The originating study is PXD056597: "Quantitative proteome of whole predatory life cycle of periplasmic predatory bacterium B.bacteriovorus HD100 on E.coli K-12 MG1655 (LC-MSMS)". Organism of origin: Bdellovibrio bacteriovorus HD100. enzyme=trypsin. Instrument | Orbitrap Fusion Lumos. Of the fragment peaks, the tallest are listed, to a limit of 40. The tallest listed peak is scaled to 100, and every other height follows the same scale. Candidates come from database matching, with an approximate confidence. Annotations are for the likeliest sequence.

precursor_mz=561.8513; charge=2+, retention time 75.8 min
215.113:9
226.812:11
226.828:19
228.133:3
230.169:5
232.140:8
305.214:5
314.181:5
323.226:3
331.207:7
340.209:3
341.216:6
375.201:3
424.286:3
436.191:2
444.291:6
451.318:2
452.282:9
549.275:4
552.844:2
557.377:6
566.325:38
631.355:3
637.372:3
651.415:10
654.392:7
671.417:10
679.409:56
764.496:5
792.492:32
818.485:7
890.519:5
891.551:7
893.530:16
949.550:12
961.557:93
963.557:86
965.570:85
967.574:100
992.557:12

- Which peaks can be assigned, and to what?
  y2 +GR 232.140 | y3 +V 331.207 | y4 +L 444.291 | y5 +L 557.377 | y6 +N 671.417 | b1 +(tmtpro)-F 452.282 | b2 +N 566.325 | b3 +L 679.409 | b4 +L 792.492 | y2-NH3 215.113 | y3-NH3 314.181 | y6-NH3 654.392 | a1 424.286 | a3 651.415 | a4 764.496 | p-H2O++ 552.844 | internal NLL 341.216 | tag ion 305.214

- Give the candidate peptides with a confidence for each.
  (tmtpro)-FNLLVGR (very strong)